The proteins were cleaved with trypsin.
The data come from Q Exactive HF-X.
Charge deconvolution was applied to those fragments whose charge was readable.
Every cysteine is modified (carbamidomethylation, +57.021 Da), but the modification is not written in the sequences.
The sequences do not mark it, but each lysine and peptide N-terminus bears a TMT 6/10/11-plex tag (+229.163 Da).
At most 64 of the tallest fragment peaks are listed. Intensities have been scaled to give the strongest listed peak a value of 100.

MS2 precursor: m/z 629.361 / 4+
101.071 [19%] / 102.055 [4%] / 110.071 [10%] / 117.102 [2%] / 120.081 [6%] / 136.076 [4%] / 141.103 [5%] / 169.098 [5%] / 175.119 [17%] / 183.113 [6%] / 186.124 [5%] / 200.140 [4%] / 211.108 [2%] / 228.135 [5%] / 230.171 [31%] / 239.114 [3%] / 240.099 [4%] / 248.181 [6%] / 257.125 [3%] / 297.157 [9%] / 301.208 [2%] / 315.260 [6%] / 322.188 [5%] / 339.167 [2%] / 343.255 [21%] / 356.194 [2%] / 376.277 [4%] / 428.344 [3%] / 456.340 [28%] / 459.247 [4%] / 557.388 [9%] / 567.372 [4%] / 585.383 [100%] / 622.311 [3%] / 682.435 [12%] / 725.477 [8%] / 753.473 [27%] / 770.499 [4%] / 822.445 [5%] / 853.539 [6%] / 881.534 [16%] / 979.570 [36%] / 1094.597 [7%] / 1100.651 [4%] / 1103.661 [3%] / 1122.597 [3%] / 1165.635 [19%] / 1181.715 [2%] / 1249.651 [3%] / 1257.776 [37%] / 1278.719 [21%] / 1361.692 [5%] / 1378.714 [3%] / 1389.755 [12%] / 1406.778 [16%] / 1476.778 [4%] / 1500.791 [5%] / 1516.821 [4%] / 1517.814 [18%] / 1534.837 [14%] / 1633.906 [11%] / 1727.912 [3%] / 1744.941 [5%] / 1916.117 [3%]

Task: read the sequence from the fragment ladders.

For the precursor at m/z 629.361 in charge state 4+, the neutral mass is 2513.415 Da.

Series: y; read from: C-terminus; start: water plus a proton (19.018):
y1 175.119: +156.101 = R
y2 322.188: +147.069 = F
y3 459.247: +137.059 = H
y4 622.311: +163.064 = Y
y5 979.570: +357.259 = K(+229.16)
y6 1094.597: +115.027 = D
y7 1165.635: +71.038 = A
y8 1278.719: +113.084 = L/I
y9 1406.778: +128.059 = Q
y10 1534.837: +128.059 = Q
y11 1633.906: +99.069 = V
Delta (MH+ - last y): 880.52 = an unread stretch

b ladder (N-terminus first), start = proton (1.007):
b1 343.255: +342.248 = L/I with the terminal +229.16
b2 456.340: +113.085 = L/I
b3 585.383: +129.043 = E
b4 682.435: +97.052 = P
b5 753.473: +71.038 = A
b6 881.534: +128.061 = Q

The matched peptide reads LLEPAQVQQLADKYHFR and has a calculated mass of 2513.416 Da. The mass differences alone cannot distinguish L from I.

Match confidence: 99%
Matched peaks: 585.38 [b3] | 979.57 [y5] | 230.17 [cleaved tag] | 456.34 [b2] | 753.47 [b5] | 343.26 [b1] | 1278.72 [y8] | 101.07 [imm. Q] | 1165.64 [y7] | 1517.81 [y10-NH3] | 175.12 [y1] | 881.53 [b6] | 1406.78 [y9] | 1534.84 [y10] | 1389.76 [y9-NH3] | 682.44 [b4] | 1633.91 [y11] | 110.07 [imm. H] | 297.16 [int(PAQ)] | 557.39 [a3] | 725.48 [a5] | 1094.60 [y6] | 315.26 [a1] | 120.08 [imm. F] | 853.54 [a6] | 169.10 [int(PA)] | 322.19 [y2] | 141.10 [int(PA-CO)] | 228.14 [int(QV)] | 1744.94 [y12-NH3] | 102.06 [imm. E] | 1516.82 [y10-H2O] | 136.08 [imm. Y] | 567.37 [b3-H2O] | 459.25 [y3] | 200.14 [int(QV-CO)] | 257.13 [int(QQ)] | 428.34 [a2] | 622.31 [y4] | 356.19 [int(QVQ)]